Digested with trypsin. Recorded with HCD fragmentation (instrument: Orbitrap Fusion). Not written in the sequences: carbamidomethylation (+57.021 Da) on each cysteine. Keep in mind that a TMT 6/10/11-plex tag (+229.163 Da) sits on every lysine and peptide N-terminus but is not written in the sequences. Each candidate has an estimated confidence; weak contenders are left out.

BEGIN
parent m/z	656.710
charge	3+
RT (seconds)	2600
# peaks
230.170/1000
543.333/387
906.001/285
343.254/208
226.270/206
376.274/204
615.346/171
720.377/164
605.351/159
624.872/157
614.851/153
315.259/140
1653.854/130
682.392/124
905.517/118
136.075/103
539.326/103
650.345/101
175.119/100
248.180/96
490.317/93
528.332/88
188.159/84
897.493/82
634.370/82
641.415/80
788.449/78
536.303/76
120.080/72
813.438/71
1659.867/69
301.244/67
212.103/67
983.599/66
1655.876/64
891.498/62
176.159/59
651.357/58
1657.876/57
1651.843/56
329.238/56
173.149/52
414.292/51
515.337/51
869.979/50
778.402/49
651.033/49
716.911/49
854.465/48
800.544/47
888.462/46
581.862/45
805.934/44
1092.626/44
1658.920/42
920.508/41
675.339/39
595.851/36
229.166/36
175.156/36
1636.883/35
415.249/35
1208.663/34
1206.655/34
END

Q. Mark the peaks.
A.
mz,ion
120.080,immonium F
230.170,whole tag
315.259,a(1)
343.254,b(1)
376.274,y(1)
490.317,b(2)
536.303,y(2)
539.326,b(5) 2+
605.351,b(3)
624.872,y(6) 2+
650.345,y(3)
651.033,precursor-NH3 3+
682.392,y(7) 2+
716.911,b(8) 2+
720.377,b(4)
778.402,y(4)
813.438,y(9) 2+
891.498,y(5)

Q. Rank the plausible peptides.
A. LFDDKLQNCK - confident